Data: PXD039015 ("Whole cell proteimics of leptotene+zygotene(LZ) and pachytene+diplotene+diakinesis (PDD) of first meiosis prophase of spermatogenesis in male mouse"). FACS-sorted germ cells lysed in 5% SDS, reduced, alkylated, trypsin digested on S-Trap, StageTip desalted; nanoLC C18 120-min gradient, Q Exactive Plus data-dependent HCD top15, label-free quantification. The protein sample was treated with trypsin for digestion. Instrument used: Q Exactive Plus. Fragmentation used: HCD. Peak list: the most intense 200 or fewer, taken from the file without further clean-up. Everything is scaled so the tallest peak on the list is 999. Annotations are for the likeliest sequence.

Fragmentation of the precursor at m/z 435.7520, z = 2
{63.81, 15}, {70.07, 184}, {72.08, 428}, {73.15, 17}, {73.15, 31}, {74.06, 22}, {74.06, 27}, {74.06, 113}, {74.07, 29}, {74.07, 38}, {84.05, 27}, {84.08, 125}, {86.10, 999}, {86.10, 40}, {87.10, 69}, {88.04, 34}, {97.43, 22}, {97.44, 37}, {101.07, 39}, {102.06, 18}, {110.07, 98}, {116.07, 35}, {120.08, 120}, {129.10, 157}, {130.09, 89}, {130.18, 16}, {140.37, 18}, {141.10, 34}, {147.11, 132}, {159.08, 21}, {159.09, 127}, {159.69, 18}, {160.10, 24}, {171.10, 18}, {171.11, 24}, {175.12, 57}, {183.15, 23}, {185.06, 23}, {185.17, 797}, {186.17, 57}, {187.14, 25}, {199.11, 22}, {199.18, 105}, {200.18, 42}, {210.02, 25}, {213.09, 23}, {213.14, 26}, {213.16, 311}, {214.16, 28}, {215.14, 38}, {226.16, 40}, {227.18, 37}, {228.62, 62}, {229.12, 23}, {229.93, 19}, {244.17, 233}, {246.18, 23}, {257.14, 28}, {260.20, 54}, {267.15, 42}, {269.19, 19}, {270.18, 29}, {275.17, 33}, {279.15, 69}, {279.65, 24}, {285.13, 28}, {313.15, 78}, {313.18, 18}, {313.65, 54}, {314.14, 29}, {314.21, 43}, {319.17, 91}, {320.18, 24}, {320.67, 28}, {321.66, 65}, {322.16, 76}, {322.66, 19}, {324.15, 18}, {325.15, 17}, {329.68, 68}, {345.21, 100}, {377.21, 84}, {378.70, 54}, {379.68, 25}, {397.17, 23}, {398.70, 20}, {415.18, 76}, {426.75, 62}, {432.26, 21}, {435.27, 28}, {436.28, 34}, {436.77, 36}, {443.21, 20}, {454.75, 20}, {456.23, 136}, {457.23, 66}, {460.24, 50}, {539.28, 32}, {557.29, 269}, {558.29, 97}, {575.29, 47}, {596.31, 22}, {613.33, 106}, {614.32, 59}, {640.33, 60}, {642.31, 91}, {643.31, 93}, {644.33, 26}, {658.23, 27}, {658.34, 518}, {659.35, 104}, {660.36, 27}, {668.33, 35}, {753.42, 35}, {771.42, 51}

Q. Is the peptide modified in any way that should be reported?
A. None to report.

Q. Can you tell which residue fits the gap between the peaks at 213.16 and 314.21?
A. Taking the difference yields 101.05, in agreement with threonine (T), residue mass 101.05.

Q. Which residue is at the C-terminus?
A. That is lysine (K).

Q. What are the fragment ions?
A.
147.11 y1
244.17 y2
345.21 y3
460.24 y4
557.29 y5
279.15 y5(2+)
658.34 y6
329.68 y6(2+)
771.42 y7
213.16 b2
314.21 b3
129.10 y1-H2O
130.09 y1-NH3
226.16 y2-H2O
443.21 y4-NH3
539.28 y5-H2O
640.33 y6-H2O
320.67 y6-H2O(2+)
753.42 y7-H2O
377.21 y7-H2O(2+)
185.17 a2
426.75 parent-H2O(2+)
171.11 internal TP-CO
187.14 internal IT-CO
199.11 internal TP
213.09 internal PD
215.14 internal IT
314.14 internal TPD
415.18 internal TPDT
70.07 immonium P
72.08 immonium V
74.06 immonium T
84.08 immonium K-NH3
86.10 immonium L/I
88.04 immonium D
87.10 immonium L/I M+1
186.17 a2 M+1
214.16 b2 M+1
279.65 y5(2+) M+1
558.29 y5 M+1
659.35 y6 M+1
660.36 y6 M+2

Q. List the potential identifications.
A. VITPDTPK, probability 0.99

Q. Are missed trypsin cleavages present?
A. None.

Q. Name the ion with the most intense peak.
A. mz=86.10; ion=immonium L/I; description=the immonium ion of leucine or isoleucine

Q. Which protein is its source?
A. Zinc finger CW-type PWWP domain protein 1 (Zcwpw1, Q6IR42), residues 151 to 158.